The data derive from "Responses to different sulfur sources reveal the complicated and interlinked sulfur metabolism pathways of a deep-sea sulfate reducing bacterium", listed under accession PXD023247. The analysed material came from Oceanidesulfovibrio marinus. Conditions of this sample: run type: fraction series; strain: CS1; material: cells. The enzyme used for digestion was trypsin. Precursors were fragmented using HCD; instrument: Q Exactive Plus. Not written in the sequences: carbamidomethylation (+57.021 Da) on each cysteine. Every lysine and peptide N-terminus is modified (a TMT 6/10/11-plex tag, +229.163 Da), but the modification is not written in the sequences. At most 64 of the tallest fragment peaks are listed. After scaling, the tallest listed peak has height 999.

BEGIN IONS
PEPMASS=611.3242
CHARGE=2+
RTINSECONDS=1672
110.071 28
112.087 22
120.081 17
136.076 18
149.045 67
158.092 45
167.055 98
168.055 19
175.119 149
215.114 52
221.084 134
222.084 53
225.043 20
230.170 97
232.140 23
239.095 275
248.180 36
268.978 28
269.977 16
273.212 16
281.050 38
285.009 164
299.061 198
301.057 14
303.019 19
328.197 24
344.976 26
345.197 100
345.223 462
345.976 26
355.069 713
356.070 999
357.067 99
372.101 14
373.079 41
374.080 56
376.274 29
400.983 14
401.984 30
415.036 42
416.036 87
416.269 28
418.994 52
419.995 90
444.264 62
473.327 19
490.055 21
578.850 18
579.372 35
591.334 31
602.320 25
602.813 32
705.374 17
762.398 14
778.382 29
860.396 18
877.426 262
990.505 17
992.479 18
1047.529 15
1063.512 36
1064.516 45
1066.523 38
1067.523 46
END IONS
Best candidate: DVFNGDIGR (prob. 0.99)
Chemical formula: C50[13C]4H85N14[15N]O17; Monoisotopic mass: 1220.6352 Da; Cleavages seen: 8 of 8; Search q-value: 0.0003; Neutral mass: 1220.634 Da; Residues the ladder does not order: none
Annotated peaks:
  175.119 y(1)
  232.140 y(2)
  345.223 y(3)
  778.382 y(7)
  345.197 b(1)
  444.264 b(2)
  591.334 b(3)
  705.374 b(4)
  762.398 b(5)
  877.426 b(6)
  990.505 b(7)
  1047.529 b(8)
  158.092 y(1)-NH3
  215.114 y(2)-NH3
  328.197 y(3)-NH3
  860.396 b(6)-NH3
  416.269 a(2)
  602.320 precursor-H2O²⁺
  602.813 precursor-NH3²⁺
  112.087 imm(R-NH3)
  120.081 imm(F)
  230.170 cleaved tag